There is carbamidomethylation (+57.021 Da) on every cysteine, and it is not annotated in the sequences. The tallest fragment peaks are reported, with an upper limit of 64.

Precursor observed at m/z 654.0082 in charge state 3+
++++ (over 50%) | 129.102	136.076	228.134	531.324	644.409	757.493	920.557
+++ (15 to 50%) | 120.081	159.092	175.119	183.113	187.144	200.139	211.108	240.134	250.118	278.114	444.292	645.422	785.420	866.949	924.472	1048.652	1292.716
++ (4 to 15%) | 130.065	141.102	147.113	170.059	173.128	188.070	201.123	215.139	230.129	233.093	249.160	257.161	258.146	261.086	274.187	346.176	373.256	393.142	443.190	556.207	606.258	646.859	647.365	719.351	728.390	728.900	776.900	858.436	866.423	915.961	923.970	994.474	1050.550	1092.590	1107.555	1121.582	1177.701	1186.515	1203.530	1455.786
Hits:
1) LNYNYDEKYLLSAVVR, 50%
2) LNYNYDEKYLISAVVR, 50%
Neutral mass: 1959.003 Da
Interpreted peaks (top candidate): imm Y (136.076); internal-LS-CO (173.128); y1 (175.119); internal-LS-H2O (183.113); a2 (200.139); internal-LS (201.123); b2-NH3 (211.108); b2 (228.134); internal-EK-H2O (240.134); internal-NY-CO (250.118); y2-NH3 (257.161); internal-EK (258.146); y2 (274.187); internal-NY (278.114); y3 (373.256); internal-NYD (393.142); y4 (444.292); y5 (531.324); internal-YNYD (556.207); y6 (644.409); y11++ (646.859); y11++ M+1 (647.365); y12++ (728.390); y7 (757.493); y13-NH3++ (776.900); y13++ (785.420); y14-NH3++ (858.436); y14++ (866.949); y8 (920.557); y15++ (923.970); y15++ M+1 (924.472); y9 (1048.652); y10 (1177.701); b9 (1203.530); y11 (1292.716); y12 (1455.786)

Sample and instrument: Proteolytic enzyme: trypsin. Acquisition details: instrument Q Exactive HF, fragmentation HCD.